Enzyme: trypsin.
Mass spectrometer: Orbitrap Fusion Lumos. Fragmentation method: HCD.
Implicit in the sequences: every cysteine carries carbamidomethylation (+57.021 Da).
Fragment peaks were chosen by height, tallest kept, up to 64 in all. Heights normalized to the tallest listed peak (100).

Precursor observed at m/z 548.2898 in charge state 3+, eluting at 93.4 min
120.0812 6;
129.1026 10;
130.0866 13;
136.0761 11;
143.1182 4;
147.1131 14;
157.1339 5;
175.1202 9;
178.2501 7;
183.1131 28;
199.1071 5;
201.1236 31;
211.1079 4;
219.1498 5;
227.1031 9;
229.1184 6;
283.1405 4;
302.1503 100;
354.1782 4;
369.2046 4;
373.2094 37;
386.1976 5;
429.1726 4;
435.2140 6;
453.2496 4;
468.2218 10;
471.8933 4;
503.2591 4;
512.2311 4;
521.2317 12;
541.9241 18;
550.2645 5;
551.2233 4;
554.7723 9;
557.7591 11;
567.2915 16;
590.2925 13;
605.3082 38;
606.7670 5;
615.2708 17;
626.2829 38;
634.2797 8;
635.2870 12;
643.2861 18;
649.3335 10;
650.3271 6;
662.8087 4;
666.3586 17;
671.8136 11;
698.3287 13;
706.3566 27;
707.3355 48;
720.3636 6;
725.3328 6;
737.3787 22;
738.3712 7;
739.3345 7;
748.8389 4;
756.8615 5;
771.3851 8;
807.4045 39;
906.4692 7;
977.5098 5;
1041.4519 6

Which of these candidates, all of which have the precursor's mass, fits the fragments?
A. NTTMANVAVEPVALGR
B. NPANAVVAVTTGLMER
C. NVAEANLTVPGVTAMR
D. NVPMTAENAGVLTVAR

Answer: B, NPANAVVAVTTGLMER.

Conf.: secure
Peak labels: 175.1202 [y1], 605.3082 [y5], 706.3566 [y6], 807.4045 [y7], 906.4692 [y8], 977.5098 [y9], 283.1405 [b3], 468.2218 [b5], 567.2915 [b6], 666.3586 [b7], 550.2645 [b6-NH3], 649.3335 [b7-NH3], 720.3636 [b8-NH3], 354.1782 [internal-PANA], 373.2094 [internal-AVTT], 453.2496 [internal-PANAV]